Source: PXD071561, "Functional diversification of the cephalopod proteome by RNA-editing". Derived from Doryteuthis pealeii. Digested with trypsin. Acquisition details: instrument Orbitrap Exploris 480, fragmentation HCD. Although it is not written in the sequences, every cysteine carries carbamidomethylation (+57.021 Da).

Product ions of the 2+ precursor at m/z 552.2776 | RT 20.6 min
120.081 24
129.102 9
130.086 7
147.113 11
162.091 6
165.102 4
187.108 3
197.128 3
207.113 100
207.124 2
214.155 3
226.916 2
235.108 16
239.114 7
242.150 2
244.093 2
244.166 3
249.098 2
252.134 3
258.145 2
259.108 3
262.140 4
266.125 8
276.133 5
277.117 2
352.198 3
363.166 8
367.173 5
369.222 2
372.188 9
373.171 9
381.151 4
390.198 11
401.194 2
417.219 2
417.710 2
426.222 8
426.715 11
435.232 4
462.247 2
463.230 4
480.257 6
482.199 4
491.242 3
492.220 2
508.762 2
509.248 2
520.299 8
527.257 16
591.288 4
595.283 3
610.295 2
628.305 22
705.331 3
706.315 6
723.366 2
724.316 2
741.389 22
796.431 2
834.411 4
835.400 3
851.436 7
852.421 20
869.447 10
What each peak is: y1 (147.113); y2 (262.140); y3 (390.198); y4 (527.257); y5 (628.305); y6 (741.389); y7 (869.447); y7^2+ (435.232); y8^2+ (508.762); b2 (235.108); b3 (363.166); y1-H2O (129.102); y1-NH3 (130.086); y3-H2O (372.188); y3-NH3 (373.171); y4-H2O (509.248); y5-H2O (610.295); y7-H2O (851.436); y7-NH3 (852.421); y7-H2O^2+ (426.222); y7-NH3^2+ (426.715); a2 (207.113); internal-QL-CO (214.155); internal-TH (239.114); internal-QL (242.150); internal-QD (244.093); internal-HQ (266.125); internal-FQ (276.133); internal-LTH (352.198); internal-THQ (367.173); internal-HQD (381.151); internal-QLTH (480.257); internal-THQD (482.199); Imm-F (120.081)
Possible peptides:
1. SFQLTHQDK	99%
Elemental formula: C48H74N14O16
Precursor mass error: -0.1 ppm
Bond coverage: 8 of 8
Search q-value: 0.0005
Residues whose order the peaks leave open: none